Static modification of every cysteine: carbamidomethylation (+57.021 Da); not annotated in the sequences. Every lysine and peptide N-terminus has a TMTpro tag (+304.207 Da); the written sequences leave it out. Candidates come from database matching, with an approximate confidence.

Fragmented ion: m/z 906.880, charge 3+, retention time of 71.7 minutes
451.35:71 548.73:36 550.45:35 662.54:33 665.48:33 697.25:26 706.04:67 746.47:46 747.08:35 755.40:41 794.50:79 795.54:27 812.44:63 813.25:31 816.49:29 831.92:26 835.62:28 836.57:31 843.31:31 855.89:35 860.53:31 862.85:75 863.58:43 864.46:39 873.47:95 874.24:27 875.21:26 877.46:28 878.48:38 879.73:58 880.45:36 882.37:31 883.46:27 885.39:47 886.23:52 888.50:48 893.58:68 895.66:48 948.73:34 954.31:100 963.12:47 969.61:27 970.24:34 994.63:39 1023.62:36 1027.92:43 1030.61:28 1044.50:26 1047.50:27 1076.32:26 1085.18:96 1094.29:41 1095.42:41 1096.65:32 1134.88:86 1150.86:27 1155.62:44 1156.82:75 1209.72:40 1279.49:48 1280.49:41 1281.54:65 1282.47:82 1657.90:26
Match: KIFVGGLSVNTTVEDVK (99%)
Molecular formula: C105[13C]21H211N23[15N]6O35; Cleavages seen: 9 of 16; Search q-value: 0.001; Residues the ladder does not order: K1-L7, N10-T11
Marked peaks: y1 (451.35); y2 (550.45); b7++ (662.54); y3 (665.48); b8-H2O++ (697.25); b8++ (706.04); y11++ or b9++ (755.40); y4 (794.50); y4 iso1 (795.54); b10++ or y13++ (812.44); y5 (893.58); b13++ (963.12); a3 (969.61); y6 (994.63); b14++ (1027.92); b15-H2O++ (1076.32); b15++ (1085.18); b16++ (1134.88); y8 (1209.72)

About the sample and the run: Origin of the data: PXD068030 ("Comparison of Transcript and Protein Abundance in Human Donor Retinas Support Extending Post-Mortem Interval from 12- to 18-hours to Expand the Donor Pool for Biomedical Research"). The sample under study is from Homo sapiens. Conditions of this sample: material: retina (macular punch inferior to fovea); mixed in multiplex: post-mortem interval 12 h and 18 h, 7 donors; fraction: high pH fraction 40% acetonitrile. The peptides come from proteins digested with trypsin. MS2 spectra: CID, acquired on Orbitrap Eclipse. Fragments were measured at unit resolution, so match them within 0.5 m/z.